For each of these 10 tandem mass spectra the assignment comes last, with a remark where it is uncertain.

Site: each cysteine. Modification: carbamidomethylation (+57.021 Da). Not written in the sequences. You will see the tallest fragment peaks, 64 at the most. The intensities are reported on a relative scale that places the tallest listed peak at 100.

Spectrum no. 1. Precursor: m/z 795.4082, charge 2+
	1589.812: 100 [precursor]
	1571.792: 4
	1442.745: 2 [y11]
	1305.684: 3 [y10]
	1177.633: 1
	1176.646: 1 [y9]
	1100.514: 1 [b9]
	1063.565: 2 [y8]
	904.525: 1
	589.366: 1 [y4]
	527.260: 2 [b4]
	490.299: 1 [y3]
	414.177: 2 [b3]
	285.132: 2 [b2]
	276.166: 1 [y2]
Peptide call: FHEICSNLVK[+86.0368]TR
Assignment confidence: 90%
Modified residues: hydroxyisobutyrylation on K10; Chemical formula: C69H112N20O21S; Calculated mass: 1588.8032 Da; Bond coverage: 7 of 11; Order not fixed by the main ion series: C5-L8, T11-R12

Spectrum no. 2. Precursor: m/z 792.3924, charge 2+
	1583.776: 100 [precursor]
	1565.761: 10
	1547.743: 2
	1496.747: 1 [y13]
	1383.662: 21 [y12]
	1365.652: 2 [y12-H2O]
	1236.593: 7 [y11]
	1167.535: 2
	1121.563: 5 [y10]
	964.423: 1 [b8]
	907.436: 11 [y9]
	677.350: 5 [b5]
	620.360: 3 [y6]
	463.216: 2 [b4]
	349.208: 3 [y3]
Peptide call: SLFDK[+86.0368]DGDGTITTK
Assignment confidence: 90%
Modified residues: hydroxyisobutyrylation on K5; Chemical formula: C68H110N16O27; Calculated mass: 1582.7726 Da; Bond coverage: 7 of 13; Order not fixed by the main ion series: D6-D8, G9-I11, T12-K14

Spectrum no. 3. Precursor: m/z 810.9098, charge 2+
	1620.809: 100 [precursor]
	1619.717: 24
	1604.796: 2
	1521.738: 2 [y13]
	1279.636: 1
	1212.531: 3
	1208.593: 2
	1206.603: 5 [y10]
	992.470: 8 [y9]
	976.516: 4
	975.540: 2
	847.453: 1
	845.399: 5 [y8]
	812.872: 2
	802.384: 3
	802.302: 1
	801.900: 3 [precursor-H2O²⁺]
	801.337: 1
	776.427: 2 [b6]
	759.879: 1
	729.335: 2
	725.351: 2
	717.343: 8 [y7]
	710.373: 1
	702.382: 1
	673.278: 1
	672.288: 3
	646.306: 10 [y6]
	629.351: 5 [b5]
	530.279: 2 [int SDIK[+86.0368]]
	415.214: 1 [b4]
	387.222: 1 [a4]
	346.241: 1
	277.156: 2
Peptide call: VSDIK[+86.0368]FQAPSGEEK
Assignment confidence: 40%
Runners-up: none of these - 60%

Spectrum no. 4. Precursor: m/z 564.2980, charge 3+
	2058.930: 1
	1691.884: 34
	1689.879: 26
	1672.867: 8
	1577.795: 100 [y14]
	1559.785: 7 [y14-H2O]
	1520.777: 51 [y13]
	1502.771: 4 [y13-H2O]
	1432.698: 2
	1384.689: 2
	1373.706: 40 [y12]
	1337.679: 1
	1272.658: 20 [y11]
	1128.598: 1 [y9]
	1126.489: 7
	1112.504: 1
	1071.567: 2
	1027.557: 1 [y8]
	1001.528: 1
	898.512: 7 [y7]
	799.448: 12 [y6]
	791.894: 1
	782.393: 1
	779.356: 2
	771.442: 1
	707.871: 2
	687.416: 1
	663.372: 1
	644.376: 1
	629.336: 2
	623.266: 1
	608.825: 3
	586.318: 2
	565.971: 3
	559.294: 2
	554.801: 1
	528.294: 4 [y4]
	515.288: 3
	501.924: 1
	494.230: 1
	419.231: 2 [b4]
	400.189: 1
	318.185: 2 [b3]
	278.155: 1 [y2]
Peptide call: IGFTGSTEVGK[+86.0368]HIMK
Assignment confidence: 90%
Modified residues: hydroxyisobutyrylation on K11; Chemical formula: C75H123N19O23S; Calculated mass: 1689.8760 Da; Bond coverage: 10 of 14; Order not fixed by the main ion series: G5-S6, G10-K11, H12-I13, M14-K15

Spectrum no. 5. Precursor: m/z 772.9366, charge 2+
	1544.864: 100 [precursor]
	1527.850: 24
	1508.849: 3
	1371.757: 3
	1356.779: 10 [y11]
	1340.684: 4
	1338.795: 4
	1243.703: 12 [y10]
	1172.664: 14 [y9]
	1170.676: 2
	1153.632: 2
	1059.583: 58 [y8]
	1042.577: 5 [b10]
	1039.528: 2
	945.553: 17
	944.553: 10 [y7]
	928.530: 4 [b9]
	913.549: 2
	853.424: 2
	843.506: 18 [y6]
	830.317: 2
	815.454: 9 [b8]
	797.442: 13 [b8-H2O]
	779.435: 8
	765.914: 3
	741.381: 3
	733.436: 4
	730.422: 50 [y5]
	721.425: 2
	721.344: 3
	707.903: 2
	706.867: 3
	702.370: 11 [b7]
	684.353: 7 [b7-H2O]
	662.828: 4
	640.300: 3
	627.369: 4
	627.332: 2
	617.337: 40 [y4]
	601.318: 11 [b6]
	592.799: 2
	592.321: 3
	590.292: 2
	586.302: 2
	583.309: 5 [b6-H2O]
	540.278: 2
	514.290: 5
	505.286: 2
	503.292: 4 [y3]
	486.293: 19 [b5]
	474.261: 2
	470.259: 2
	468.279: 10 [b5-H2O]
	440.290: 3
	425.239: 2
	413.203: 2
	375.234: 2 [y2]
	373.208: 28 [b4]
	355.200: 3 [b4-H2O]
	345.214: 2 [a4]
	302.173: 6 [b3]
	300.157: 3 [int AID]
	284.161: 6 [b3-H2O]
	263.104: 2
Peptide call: TSIAIDTIINQK[+72.0211]R
Assignment confidence: 75%
Runners-up: none of these - 25%

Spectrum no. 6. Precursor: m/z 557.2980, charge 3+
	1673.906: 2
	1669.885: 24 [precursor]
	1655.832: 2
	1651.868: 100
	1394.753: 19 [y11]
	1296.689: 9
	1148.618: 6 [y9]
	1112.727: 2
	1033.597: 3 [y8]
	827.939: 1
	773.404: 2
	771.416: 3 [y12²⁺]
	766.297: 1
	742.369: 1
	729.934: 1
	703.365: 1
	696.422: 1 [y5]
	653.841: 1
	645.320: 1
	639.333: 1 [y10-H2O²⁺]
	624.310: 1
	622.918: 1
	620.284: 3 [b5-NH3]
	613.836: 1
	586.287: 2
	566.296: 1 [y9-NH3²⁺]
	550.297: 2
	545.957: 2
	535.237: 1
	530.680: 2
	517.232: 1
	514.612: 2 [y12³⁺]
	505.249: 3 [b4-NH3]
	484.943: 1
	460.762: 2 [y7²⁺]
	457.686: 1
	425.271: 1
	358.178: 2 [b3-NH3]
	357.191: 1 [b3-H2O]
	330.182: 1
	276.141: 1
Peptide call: QFVFDLHSGK[+86.0368]LHR
Assignment confidence: 85%
Runners-up: none of these - 15%
Modified residues: hydroxyisobutyrylation on K10; Chemical formula: C77H116N22O20; Calculated mass: 1668.8736 Da; Bond coverage: 6 of 12; Order not fixed by the main ion series: V3-F4, H7-S8, G9-R13

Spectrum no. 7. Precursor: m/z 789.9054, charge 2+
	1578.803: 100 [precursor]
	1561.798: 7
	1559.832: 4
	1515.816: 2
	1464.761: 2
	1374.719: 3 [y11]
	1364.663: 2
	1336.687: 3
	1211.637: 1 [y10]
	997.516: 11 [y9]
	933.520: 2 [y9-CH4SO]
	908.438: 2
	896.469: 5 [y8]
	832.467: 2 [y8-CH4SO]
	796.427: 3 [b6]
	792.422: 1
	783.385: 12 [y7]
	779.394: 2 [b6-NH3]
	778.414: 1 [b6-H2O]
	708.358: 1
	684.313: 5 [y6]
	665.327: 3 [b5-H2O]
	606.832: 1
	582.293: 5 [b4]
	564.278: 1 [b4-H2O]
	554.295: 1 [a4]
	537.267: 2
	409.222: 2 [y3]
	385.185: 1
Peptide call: FGYK[+86.0368]TIVM[+15.9949]GASFR
Assignment confidence: 90%
Modified residues: hydroxyisobutyrylation on K4 and oxidation on M8; Chemical formula: C73H111N17O20S; Calculated mass: 1577.7912 Da; Bond coverage: 7 of 12; Order not fixed by the main ion series: F1-G2, M8-A10, S11-R13

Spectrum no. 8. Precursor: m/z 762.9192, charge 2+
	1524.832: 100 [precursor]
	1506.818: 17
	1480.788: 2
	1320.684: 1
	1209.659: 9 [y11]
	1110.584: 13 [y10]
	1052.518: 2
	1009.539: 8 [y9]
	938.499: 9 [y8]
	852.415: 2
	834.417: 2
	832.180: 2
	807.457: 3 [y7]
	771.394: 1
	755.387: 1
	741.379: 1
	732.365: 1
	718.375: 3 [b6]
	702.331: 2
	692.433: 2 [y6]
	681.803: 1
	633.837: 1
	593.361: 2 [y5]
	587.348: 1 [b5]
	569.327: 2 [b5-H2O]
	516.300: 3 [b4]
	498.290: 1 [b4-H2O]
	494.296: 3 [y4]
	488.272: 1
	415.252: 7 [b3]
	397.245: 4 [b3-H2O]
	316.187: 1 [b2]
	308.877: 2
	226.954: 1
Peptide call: K[+86.0368]TVTAMDVVYALK
Assignment confidence: 90%
Modified residues: hydroxyisobutyrylation on K1; Chemical formula: C69H117N15O21S; Calculated mass: 1523.8269 Da; Bond coverage: 8 of 12; Order not fixed by the main ion series: K1-T2, Y10-K13

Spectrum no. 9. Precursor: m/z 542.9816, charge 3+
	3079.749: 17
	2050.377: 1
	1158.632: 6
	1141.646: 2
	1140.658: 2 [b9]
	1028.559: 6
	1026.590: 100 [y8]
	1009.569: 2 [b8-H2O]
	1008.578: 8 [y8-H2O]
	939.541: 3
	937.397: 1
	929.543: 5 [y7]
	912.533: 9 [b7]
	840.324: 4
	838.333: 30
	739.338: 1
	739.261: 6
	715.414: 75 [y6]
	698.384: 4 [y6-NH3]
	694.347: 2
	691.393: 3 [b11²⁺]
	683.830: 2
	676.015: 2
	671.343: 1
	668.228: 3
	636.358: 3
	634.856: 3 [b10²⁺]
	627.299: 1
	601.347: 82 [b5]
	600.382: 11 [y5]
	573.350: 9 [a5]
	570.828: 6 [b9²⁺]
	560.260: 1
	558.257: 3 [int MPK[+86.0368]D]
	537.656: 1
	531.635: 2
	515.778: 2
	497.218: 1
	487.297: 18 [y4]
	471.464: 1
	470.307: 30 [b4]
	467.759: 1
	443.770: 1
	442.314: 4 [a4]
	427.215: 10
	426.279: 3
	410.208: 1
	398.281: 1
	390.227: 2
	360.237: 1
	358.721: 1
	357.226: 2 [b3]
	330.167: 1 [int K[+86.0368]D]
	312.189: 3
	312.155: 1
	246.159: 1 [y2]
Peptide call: RVTIMPK[+86.0368]DIQLAR
Assignment confidence: 90%
Modified residues: hydroxyisobutyrylation on K7; Chemical formula: C71H127N21O20S; Calculated mass: 1625.9287 Da; Bond coverage: 9 of 12; Order not fixed by the main ion series: R1-T3, A12-R13

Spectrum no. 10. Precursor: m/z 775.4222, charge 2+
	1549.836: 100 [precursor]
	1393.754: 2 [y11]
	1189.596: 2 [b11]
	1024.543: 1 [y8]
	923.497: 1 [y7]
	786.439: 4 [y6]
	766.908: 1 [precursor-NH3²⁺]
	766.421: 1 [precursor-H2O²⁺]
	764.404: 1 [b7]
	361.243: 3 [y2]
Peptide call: GVQLQTHPNVDK[+86.0368]K
Assignment confidence: 35%
Runners-up: none of these - 65%

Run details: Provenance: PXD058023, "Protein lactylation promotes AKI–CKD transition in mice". Organism(s): Mus musculus. Protease used: trypsin. Mass spectrometer: timsTOF Pro. Where isotope peaks gave a fragment's charge, it was converted to its singly charged m/z.